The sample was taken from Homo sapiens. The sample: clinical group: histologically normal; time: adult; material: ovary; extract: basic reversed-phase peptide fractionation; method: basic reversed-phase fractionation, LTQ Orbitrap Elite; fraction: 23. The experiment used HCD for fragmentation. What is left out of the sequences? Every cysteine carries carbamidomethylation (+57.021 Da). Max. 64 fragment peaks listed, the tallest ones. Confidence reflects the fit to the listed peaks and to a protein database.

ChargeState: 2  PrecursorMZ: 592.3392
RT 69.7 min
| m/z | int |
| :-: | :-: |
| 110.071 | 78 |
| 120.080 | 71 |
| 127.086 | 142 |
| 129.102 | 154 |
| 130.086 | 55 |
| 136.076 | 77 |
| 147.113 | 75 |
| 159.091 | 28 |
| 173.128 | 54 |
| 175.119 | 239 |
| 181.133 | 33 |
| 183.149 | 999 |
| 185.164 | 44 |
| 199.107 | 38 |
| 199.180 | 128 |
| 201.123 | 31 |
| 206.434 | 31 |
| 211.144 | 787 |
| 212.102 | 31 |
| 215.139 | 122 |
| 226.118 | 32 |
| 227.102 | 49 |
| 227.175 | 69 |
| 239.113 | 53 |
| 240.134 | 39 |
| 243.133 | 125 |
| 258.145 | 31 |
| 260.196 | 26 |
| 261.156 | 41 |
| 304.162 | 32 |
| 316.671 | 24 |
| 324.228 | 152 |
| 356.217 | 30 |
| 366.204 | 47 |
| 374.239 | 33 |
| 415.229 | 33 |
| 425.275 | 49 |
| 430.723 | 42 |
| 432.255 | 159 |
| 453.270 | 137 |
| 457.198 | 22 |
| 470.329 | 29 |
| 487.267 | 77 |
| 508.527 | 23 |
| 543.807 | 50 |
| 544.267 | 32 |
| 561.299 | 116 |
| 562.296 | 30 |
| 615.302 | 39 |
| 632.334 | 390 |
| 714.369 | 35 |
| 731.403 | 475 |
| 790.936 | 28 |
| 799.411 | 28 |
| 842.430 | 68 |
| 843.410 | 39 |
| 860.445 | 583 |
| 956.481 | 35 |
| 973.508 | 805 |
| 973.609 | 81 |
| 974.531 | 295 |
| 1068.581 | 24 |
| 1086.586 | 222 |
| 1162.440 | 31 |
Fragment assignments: y1 at 175.12, y2 at 304.16, y3 at 432.26, y4 at 561.30, y5 at 632.33, y5(2+) at 316.67, y6 at 731.40, y6(2+) at 366.20, y7 at 860.45, y7(2+) at 430.72, y8(2+) at 487.27, y9(2+) at 543.81, b2 at 211.14, b3 at 324.23, b4 at 453.27, y3-NH3 at 415.23, y4-NH3 at 544.27, y5-NH3 at 615.30, y7-H2O at 842.43, a2 at 183.15, a4 at 425.28, internal LL-CO at 199.18, internal LE-CO at 215.14, internal LL at 227.18, internal EK-H2O at 240.13, internal LE at 243.13, internal EK at 258.15, internal LLE at 356.22
Leading candidate: PLLEVAEKER (0.99)
PTMs: none
Molecular formula: C52H90N14O17
Error: +2.5 ppm
Protein match: Olfactomedin-like protein 3 (OLFML3, Q9NRN5)
Organism: Homo sapiens
Neutral mass: 1182.664 Da
Order not shown by the fragments: none